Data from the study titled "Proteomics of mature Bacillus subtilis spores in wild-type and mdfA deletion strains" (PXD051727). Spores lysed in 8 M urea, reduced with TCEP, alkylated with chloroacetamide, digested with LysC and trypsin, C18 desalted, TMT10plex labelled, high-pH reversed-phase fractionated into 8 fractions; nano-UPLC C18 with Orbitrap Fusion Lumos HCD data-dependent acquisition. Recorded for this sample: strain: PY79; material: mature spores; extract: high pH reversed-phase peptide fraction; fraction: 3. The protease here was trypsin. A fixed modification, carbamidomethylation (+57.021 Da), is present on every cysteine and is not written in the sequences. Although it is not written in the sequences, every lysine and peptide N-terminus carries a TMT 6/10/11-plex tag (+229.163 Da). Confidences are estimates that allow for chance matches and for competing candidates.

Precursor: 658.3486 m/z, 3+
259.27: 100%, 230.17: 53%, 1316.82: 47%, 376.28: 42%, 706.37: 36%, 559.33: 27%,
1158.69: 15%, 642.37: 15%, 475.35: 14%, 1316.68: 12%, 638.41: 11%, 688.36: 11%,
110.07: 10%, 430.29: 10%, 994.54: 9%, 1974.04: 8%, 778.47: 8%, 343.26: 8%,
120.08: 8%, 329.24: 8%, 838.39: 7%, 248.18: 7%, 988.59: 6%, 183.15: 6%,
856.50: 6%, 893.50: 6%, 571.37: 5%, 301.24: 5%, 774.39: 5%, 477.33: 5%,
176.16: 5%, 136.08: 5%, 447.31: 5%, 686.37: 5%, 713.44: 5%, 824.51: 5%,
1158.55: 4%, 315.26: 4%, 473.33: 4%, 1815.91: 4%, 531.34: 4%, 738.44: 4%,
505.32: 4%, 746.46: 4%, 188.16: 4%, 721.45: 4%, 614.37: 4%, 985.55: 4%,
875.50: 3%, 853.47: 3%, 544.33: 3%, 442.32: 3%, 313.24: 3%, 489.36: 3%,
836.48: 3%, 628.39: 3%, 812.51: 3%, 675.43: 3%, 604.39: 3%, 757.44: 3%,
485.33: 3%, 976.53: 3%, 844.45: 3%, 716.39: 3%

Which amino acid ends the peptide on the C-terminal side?
Lysine (K).

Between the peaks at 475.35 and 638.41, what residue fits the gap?
The residue matching the gap of 163.06 is tyrosine (Y), residue mass 163.06.

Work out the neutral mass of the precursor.
The value is 1972.024 Da, the product of (m/z − 1.00728) and 3.

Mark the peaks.
y1 +K: 376.28
y2 +V: 475.35
y3 +Y: 638.41
b1 +L: 343.26
b2 +S: 430.29
b3 +E: 559.33
b4 +M[+15.9949]: 706.37
y4-CH4SO: 721.45
y5-CH4SO: 778.47
b4-CH4SO: 642.37
b4-H2O: 688.36
a1: 315.26
a3: 531.34
immonium Y: 136.08
whole tag: 230.17

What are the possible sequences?
LSEM[+15.9949]PLTNGM[+15.9949]YVK
Certainty: 90%

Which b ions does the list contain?
b1, b2, b3 and b4.

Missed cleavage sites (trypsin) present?
Zero missed sites.